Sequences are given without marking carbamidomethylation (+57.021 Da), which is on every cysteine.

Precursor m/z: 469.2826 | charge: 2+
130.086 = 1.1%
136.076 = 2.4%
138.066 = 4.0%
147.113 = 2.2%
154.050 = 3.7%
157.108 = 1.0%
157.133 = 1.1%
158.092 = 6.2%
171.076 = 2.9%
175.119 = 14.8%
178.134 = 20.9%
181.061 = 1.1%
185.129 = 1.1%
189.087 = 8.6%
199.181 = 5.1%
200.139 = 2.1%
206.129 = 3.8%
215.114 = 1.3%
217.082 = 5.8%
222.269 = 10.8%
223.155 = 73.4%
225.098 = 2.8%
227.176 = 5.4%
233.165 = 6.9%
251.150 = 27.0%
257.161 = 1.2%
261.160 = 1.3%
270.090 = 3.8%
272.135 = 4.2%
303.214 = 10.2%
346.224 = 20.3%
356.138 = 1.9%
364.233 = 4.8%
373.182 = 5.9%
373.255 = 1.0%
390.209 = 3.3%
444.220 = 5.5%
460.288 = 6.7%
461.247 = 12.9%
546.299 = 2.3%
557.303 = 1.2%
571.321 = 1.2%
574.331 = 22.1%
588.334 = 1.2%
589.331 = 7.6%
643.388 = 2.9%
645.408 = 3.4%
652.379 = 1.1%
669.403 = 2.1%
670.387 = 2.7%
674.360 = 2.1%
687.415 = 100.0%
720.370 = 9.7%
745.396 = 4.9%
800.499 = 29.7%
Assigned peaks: y1 +R (175.119) | y4 +TGG (390.209) | y5 +A (461.247) | y6 +I (574.331) | y7 +L (687.415) | y8 +I (800.499) | b2 +HI (251.150) | b3 +L (364.233) | y1-18 (157.108) | y1-17 (158.092) | y2-17 (215.114) | y3-17 (272.135) | y4-17 (373.182) | y5-17 (444.220) | y6-17 (557.303) | y7-18 (669.403) | y7-17 (670.387) | b3-18 (346.224) | a2 (223.155) | int IA-28 (157.133) | int IA (185.129) | int IL-28 (199.181) | int IL (227.176)
Suggested sequence: HILIATGGR
Certainty: secure, 99%
Chemical formula: C41H72N14O11; Calculated monoisotopic mass: 936.5505 Da; Precursor error: +0.2 ppm; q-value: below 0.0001; From protein: Glutathione reductase (KK1_027338, A0A151S7T2); Position in protein: 169-177; Order not shown by the fragments: T6-G8
Looks chimeric with: SEMESVVR (2+, m/z 468.73): b2 (217.082) | y3 (373.255) | y4 (460.288) | y5 (589.331) | y6 (720.370)

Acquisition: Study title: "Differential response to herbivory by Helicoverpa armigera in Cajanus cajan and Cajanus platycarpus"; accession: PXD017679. The sample under study is from Cajanus cajan. Leaf proteomes of pod borer susceptible Cajanus cajan and resistant wild relative Cajanus platycarpus are compared after Helicoverpa armigera herbivory. The design likely includes control and herbivore-fed leaves at time points such as 96 h. Conditions of this sample: material: leaf. Protease used: trypsin. Mass spectrometer: Q Exactive HF.